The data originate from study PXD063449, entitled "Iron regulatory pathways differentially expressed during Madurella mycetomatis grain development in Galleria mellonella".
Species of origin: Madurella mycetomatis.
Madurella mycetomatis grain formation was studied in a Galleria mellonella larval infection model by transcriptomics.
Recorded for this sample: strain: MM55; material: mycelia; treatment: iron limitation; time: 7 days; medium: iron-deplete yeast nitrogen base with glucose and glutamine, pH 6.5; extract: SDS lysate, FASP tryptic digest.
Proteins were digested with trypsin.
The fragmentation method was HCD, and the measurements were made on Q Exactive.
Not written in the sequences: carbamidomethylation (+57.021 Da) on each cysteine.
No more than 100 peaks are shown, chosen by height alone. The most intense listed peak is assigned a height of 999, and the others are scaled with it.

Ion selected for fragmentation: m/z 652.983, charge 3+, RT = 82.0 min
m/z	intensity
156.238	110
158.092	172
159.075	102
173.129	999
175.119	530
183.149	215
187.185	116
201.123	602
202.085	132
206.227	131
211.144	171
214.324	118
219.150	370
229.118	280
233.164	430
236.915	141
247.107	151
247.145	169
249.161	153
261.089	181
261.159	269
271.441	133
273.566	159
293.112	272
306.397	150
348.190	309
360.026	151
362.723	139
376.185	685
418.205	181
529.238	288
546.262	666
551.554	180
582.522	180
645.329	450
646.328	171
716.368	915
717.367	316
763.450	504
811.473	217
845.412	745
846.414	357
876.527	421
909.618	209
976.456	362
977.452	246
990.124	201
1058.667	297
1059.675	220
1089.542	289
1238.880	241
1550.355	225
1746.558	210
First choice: SLFVEYELMEAVQQDR
Certainty: near certain, 99%
Lower-ranked matches: none
Monoisotopic mass: 1955.9299 Da
Intensity explained: 66%
Bond coverage: 10 of 15
Peptide ends: one end was not made by the enzyme
Order not fixed by the main ion series: S1-L2, V4-E7, Q14-D15
Annotation: 175.119 (y1+), 418.205 (y3+), 546.262 (y4+), 645.329 (y5+), 716.368 (y6+), 845.412 (y7+), 976.456 (y8+), 1089.542 (y9+), 201.123 (b2+), 348.190 (b3+), 158.092 (y1-NH3+), 529.238 (y4-NH3+), 173.129 (a2+), 219.150 (int(FV-CO)), 229.118 (int(VE)), 233.164 (int(LF-CO)), 247.145 (int(FV)), 261.089 (int(ME)), 261.159 (int(LF)), 293.112 (int(EY)), 376.185 (int(FVE)), 646.328 (y5+ 13C), 717.367 (y6+ 13C), 846.414 (y7+ 13C), 977.452 (y8+ 13C)